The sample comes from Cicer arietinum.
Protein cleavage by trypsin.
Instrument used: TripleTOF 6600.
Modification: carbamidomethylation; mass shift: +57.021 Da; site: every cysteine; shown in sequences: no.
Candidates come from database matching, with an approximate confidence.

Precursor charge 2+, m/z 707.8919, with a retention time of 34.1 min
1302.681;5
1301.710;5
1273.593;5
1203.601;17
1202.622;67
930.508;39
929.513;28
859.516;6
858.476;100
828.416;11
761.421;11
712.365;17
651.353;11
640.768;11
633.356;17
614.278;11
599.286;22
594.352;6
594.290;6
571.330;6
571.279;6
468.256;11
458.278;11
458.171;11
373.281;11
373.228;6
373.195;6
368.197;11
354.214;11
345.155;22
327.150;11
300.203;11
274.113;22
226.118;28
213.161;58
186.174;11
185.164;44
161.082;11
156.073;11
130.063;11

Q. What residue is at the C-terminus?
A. Lysine, written K.

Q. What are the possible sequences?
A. IVSWAPQMEILK (99%)

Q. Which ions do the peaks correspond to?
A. {"373.281": "y3", "633.356": "y5", "761.421": "y6", "858.476": "y7", "929.513": "y8", "1202.622": "y10", "1301.710": "y11", "651.353": "y11²⁺", "213.161": "b2", "468.256": "b4-H2O", "185.164": "a2", "226.118": "PQ internal", "345.155": "SWA internal", "599.286": "PQMEI internal"}